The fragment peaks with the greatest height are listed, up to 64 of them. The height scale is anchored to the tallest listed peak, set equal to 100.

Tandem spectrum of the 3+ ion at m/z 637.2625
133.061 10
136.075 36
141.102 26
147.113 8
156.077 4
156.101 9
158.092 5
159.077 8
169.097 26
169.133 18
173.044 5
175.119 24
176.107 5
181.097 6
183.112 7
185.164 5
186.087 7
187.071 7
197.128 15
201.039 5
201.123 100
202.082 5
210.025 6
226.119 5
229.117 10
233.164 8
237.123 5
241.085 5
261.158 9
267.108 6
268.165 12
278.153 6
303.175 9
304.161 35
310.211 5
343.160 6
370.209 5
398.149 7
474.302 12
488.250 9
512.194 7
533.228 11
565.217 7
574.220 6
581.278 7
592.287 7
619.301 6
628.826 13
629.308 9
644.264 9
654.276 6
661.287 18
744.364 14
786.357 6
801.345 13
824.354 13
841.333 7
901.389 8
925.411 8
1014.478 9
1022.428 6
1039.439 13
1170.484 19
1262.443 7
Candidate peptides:
1) DINMEHMNTYQNDER (99%)
Mods: none
Molecular formula: C76H116N24O30S2
Bond coverage: 11 of 14
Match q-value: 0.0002
Protein match: Serine/threonine protein kinase (PF3D7_1443000, Q8IL41)
Taxon: Plasmodium falciparum
Neutral mass: 1908.766 Da
Peak assignments: 136.075 -> Imm-Y; 158.092 -> y1-NH3; 175.119 -> y1; 201.123 -> a2; 229.117 -> b2; 267.108 -> int. EH; 304.161 -> y2; 343.160 -> b3; 398.149 -> int. MEH; 512.194 -> int. NMEH; 533.228 -> y4; 644.264 -> y5-NH3; 654.276 -> y10++; 661.287 -> y5; 824.354 -> y6; 841.333 -> y13++; 925.411 -> y7; 1022.428 -> y8-NH3; 1039.439 -> y8; 1170.484 -> y9

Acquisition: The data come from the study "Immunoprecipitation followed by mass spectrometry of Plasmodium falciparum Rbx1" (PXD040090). Source species: Plasmodium falciparum 3D7. Recorded for this sample: treatment: Myc-Trap immunoprecipitation; extract: anti-Myc immunoprecipitate eluate. Protease for the digest: trypsin. Instrument = Q Exactive HF; fragmentation = HCD.